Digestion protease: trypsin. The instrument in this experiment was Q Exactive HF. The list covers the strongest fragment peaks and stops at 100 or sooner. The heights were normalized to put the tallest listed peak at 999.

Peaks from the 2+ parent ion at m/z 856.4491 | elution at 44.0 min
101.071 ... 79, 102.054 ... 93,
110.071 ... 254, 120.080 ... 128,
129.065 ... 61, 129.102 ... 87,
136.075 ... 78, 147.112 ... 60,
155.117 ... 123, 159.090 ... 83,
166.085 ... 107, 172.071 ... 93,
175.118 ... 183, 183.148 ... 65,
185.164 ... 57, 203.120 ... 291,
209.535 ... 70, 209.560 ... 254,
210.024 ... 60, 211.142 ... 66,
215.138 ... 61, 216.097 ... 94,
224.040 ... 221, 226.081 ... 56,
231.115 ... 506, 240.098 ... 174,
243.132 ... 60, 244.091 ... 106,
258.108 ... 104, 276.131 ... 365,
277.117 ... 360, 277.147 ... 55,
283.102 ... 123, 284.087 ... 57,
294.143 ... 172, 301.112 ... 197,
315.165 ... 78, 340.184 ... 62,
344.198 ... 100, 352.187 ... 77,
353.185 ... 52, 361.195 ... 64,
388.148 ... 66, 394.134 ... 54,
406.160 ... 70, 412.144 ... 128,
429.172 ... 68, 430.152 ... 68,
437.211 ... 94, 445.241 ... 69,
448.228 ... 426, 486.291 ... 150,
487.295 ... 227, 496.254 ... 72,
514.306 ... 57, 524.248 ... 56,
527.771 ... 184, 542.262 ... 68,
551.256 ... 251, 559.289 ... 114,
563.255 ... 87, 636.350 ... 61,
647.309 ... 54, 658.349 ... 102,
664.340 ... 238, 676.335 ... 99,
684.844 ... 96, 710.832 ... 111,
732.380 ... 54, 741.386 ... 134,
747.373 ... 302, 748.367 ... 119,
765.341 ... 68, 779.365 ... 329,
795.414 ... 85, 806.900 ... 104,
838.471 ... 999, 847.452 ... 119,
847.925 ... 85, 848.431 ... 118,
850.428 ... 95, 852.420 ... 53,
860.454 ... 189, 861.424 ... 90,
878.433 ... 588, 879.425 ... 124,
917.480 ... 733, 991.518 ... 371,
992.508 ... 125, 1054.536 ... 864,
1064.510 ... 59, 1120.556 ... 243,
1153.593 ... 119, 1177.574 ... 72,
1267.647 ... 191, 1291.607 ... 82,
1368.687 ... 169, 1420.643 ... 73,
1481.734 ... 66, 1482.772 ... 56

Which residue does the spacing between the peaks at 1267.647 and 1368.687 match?
The observed gap, 101.040, agrees with the residue mass of threonine (T), 101.048.

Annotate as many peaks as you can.
y9: 1054.54
y8: 917.48
b2: 231.12
y3: 448.23
y6: 747.37
a2: 203.12
imm H: 110.07
y11: 1267.65
y7: 860.45
y9^2: 527.77
y1: 175.12
y12: 1368.69
y13^2: 741.39
prec-H2O^2: 847.45
y10: 1153.59
prec-NH3^2 iso1: 848.43
b5: 559.29
y14^2: 806.90
b6: 658.35
b3: 344.20
y5: 676.34
y12^2: 684.84
y4: 563.26
prec-NH3^2: 847.93
b7: 795.41
imm W: 159.09
internal TNV: 315.17
b4: 445.24
b5-NH3: 542.26
y2: 361.20
y13-H2O^2: 732.38
b8: 852.42

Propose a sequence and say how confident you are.
#1 VMLTNVHGIALDSWR (confidence 99%)